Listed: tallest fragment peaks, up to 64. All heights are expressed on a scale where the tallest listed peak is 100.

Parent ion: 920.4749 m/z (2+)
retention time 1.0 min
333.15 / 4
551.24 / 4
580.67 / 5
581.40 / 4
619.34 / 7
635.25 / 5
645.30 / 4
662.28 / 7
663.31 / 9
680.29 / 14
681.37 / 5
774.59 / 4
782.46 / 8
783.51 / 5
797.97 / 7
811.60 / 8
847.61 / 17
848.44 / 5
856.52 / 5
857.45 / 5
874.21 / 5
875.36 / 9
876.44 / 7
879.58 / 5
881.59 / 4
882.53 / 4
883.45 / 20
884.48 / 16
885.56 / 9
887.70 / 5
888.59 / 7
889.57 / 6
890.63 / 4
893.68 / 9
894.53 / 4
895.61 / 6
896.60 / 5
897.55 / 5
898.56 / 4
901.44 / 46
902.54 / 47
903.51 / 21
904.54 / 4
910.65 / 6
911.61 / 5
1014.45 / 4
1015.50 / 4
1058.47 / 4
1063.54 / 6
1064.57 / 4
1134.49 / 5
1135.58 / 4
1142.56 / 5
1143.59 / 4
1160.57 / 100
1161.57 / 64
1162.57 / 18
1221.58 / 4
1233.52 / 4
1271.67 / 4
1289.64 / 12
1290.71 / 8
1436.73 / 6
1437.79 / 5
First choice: AFGQFEPPALYHHVVK
Conf.: near certain, 99%
Other candidates: none close
PTMs: none | Calculated monoisotopic mass: 1838.9468 Da | Precursor error: -6.3 ppm | Bonds covered: 9 of 15 | Residues whose order the peaks leave open: A1-F2, G3-Q4, P8-A9, H12-V15
Fragment assignments: 1160.57 y10 | 1161.57 y10 iso1 | 847.61 b15(2+) | 680.29 b6 | 1289.64 y11 | 663.31 b6-17 | 811.60 y14(2+) | 1290.71 y11 iso1 | 782.46 y6 | 619.34 y5 | 662.28 b6-18 | 1436.73 y12 | 895.61 y7 | 1063.54 y9 | 1437.79 y12 iso1 | 681.37 b6 iso1 | 856.52 b8-18 | 645.30 y11(2+) | 1058.47 b10 | 1064.57 y9 iso1 | 1221.58 b11 | 1271.67 y11-18 | 551.24 b5

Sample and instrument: The proteins had been digested by trypsin. Mass spectrometer: LTQ Orbitrap Velos. Fragments were measured at unit resolution, so match them within 0.5 m/z.